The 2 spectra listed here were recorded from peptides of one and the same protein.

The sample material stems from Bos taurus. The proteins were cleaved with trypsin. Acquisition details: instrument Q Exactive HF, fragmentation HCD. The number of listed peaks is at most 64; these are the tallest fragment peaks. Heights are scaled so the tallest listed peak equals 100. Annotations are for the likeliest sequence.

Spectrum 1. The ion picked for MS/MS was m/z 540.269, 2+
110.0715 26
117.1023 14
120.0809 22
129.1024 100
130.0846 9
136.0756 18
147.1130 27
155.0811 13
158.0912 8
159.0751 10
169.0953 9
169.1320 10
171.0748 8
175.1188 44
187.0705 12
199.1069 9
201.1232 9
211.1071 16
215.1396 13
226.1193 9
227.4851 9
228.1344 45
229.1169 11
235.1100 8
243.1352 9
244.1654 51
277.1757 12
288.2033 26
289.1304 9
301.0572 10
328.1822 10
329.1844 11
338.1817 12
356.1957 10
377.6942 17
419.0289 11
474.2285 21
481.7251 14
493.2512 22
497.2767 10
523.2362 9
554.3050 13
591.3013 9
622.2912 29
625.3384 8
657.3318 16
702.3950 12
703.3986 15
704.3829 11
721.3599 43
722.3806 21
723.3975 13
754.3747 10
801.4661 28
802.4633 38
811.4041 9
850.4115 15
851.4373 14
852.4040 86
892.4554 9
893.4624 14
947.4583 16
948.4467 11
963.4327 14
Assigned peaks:
175.1188: y1 +R
493.2512: y4 +GNF
622.2912: y5 +E
721.3599: y6 +V
852.4040: y7 +M
228.1344: b2 +VQ
158.0912: y1-NH3
963.4327: y8-NH3
481.7251: y8-H2O(2+)
211.1071: b2-NH3
120.0809: imm F
Call: VQMVEGNFR
ID confidence: 99%
Also possible: none close

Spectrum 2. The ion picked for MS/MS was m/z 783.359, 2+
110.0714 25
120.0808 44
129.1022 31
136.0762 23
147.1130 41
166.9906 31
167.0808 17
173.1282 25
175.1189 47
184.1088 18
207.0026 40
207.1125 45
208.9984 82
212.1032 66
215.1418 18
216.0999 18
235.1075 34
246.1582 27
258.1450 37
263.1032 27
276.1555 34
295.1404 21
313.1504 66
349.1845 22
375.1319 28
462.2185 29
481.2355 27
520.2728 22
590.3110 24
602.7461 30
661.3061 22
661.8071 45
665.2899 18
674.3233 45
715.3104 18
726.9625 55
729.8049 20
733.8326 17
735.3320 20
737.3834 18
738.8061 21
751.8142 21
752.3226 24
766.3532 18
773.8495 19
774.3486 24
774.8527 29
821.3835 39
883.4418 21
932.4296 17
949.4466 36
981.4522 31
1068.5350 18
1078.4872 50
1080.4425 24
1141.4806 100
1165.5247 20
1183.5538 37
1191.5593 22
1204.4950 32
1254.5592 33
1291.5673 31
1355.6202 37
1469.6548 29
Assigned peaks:
175.1189: y1 +R
674.3233: y6
821.3835: y7 +F
949.4466: y8 +Q
1078.4872: y9 +E
1191.5593: y10 +L
733.8326: y12(2+) +DC(cam)
375.1319: b3 +VDC(cam)
932.4296: y8-NH3
774.3486: prec-H2O(2+)
774.8527: prec-NH3(2+)
120.0808: imm F
Call: VDC(cam)LEQFGQEANR
ID confidence: 99%
Also possible: none close

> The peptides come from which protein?
Laminin subunit alpha-3 (LAMA3, A0AAA9RWY8).